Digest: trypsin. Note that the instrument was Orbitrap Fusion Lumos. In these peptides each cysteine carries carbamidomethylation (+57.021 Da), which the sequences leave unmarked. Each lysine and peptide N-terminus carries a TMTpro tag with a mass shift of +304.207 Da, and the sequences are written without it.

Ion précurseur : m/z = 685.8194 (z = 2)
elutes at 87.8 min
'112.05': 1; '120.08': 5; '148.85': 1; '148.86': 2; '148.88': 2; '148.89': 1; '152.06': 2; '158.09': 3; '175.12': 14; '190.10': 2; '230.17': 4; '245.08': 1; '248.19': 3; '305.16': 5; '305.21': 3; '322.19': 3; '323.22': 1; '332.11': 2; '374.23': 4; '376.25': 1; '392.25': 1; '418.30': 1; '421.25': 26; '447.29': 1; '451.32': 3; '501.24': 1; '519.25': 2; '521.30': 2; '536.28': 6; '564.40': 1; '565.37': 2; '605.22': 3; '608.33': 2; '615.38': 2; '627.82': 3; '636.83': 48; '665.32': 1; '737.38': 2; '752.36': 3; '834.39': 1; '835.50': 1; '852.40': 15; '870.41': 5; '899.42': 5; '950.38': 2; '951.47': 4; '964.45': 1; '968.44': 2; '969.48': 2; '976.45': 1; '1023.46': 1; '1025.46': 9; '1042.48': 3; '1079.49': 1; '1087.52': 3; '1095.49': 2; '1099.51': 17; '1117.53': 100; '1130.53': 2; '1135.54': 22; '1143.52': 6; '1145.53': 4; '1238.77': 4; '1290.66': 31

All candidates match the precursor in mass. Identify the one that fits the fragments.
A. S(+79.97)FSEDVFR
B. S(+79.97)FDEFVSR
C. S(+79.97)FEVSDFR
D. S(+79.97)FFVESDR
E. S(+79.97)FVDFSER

The answer is S(+79.97)FSEDVFR, option A. Matched fragment ions of the b and y series: 8 for A, 3 for B, 4 for C, 3 for D and 3 for E.

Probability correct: 99%
Marked peaks: 120.08 (imm F), 158.09 (y1-NH3+), 175.12 (y1+), 305.16 (y2-NH3+), 305.21 (tag ion), 322.19 (y2+), 332.11 (internal SED), 421.25 (y3+), 519.25 (y4-NH3+), 521.30 (b2-H3PO4+), 536.28 (y4+), 608.33 (b3-H3PO4+), 636.83 (p-H3PO4++), 665.32 (y5+), 737.38 (b4-H3PO4+), 752.36 (y6+), 852.40 (b5-H3PO4+), 899.42 (y7+), 950.38 (b5+), 951.47 (b6-H3PO4+)